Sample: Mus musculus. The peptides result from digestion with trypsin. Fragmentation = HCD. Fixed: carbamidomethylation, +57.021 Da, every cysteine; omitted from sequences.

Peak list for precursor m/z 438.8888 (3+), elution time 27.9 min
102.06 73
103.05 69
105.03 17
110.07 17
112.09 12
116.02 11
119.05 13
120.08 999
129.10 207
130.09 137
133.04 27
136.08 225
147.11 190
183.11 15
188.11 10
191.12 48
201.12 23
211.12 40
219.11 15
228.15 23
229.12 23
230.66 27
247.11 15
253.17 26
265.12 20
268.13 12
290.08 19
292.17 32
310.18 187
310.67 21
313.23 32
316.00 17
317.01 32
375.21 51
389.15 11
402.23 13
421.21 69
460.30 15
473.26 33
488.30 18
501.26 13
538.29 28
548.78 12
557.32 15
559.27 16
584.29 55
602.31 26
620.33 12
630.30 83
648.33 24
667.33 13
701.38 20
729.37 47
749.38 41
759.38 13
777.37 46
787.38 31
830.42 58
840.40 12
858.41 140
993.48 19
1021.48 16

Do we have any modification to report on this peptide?
No, none.

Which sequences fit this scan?
FARICEVEYK
Probability: 99%

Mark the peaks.
E immonium (102.06); R-17 immonium (112.09); F immonium (120.08); y1-18 (129.10); y1-17 (130.09); C(cam) immonium (133.04); Y immonium (136.08); y1 (147.11); b3^2 (188.11); a2 (191.12); int. EV-28 (201.12); b2 (219.11); int. AR (228.15); int. EV (229.12); int. CE (290.08); y2-18 (292.17); y2 (310.18); b3 (375.21); int. CEV (389.15); y3-18 (421.21); a4 (460.30); b4 (488.30); int. ARIC (501.26); y4 (538.29); y8^2 (548.78); int. RICE (559.27); y9^2 (584.29); a5 (620.33); b5 (648.33); y5 (667.33); a6 (749.38); b6 (777.37)